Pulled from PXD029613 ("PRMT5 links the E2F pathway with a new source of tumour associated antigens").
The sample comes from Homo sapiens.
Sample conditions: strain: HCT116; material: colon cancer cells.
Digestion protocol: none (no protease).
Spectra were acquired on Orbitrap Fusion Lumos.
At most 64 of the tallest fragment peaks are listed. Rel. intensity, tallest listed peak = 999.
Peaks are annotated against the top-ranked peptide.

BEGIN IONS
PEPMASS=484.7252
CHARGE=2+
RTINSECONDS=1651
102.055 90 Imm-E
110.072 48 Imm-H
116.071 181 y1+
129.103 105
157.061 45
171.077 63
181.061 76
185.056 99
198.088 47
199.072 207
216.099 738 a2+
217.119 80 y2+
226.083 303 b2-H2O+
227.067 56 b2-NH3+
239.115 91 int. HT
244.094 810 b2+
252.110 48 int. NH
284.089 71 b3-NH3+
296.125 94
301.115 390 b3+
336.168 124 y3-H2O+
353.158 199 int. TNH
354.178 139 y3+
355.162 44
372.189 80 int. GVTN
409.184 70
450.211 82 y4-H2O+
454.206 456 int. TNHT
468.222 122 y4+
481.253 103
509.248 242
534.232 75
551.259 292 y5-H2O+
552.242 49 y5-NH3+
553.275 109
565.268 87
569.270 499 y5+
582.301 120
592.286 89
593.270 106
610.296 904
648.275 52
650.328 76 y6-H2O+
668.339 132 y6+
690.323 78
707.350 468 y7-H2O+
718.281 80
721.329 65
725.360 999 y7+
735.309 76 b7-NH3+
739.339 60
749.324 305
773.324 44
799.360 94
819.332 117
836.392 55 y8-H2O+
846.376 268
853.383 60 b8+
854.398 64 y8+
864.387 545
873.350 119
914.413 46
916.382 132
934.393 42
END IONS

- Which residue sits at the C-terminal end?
  P (proline).

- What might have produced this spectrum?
  NEGVTNHTP (0.99)

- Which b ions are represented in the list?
  b2, b3 and b8.

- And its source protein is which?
  Nuclear protein MDM1 (MDM1, Q8TC05), residues 137 to 145.

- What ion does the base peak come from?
  The ion y7+ accounts for m/z 725.360: the last 7 residues (GVTNHTP), charge 1+.

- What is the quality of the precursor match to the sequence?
  The computed m/z is 484.7252; the error is therefore -0.1 ppm.